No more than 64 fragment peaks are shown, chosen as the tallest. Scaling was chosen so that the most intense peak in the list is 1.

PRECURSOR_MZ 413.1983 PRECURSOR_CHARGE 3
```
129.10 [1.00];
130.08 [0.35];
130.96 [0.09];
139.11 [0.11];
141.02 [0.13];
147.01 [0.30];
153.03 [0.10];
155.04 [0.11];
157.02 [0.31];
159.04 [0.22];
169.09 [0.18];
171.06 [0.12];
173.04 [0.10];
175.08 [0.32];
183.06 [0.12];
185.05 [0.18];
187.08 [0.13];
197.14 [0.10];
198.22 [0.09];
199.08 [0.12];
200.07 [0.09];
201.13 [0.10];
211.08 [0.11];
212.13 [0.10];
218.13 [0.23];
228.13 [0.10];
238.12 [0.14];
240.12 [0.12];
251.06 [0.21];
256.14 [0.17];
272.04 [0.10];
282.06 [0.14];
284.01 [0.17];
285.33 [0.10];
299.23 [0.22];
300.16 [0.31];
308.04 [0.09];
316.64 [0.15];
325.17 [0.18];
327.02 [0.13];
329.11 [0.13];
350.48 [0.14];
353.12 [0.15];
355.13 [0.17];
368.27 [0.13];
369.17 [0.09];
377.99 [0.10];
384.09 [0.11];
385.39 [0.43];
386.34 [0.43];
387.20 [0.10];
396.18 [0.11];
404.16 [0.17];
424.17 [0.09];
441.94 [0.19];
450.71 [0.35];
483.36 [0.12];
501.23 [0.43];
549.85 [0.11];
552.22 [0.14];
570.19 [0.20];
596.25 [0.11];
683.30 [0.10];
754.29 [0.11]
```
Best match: SPASVKS[+79.9663]PGEAK (secure, 98%)
Modified residues: phosphorylation on S7
Precursor mass error: -1.7 ppm
Matched intensity: 29%
Cleavages seen: 6 of 11
Source protein: Neurofilament heavy polypeptide (Nefh, P16884)
Location: 624-635
Protein's organism: Rattus norvegicus
Precursor neutral mass: 1236.573 Da
What each peak is:
y1-H2O	129.10
y1	147.01
a2	157.02
b2	185.05
y2	218.13
a3	228.13
b3-H2O	238.12
b3	256.14
y3-H2O	329.11
y4	404.16
b5-H2O	424.17
y5	501.23

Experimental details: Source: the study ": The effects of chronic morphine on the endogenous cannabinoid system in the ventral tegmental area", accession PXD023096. The origin of the sample is Rattus norvegicus. Conditions of this sample: strain: Sprague Dawley; material: ventral tegmental area tissue; extract: RIPA lysate, SDS-PAGE in-gel trypsin digest. Instrument of acquisition: Orbitrap Fusion Lumos. Fragment m/z values are accurate only to about 0.5.